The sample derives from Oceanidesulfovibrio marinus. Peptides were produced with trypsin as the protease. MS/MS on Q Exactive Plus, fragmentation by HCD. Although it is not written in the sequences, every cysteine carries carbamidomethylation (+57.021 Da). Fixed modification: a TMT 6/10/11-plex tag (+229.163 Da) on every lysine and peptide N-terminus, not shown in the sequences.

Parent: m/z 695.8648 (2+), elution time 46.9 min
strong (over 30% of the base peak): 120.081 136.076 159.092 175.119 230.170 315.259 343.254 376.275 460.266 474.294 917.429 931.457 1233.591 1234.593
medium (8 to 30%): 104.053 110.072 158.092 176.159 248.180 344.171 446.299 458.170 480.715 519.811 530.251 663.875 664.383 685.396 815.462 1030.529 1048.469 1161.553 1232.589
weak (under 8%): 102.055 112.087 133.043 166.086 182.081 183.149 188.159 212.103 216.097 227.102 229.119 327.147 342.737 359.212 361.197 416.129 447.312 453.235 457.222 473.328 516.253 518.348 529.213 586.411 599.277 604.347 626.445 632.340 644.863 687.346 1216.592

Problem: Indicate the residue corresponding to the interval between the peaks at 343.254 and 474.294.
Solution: Subtraction gives 131.040, which matches the residue mass of methionine (M) (131.040).

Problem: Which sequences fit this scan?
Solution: LMPNMDVWR, probability 0.99

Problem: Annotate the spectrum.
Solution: Imm-M 104.05, Imm-R-NH3 112.09, y_1-NH3 158.09, Imm-W 159.09, y_1 175.12, int(PN) 212.10, cleaved tag 230.17, a_1 315.26, b_1 343.25, y_2-NH3 344.17, y_2 361.20, a_2 446.30, int(PNMD) 458.17, y_3 460.27, b_2 474.29, b_4 685.40, precursor-NH3²⁺ 687.35, y_7 917.43, b_6 931.46, b_7 1030.53, y_8 1048.47

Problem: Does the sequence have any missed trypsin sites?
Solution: None were missed.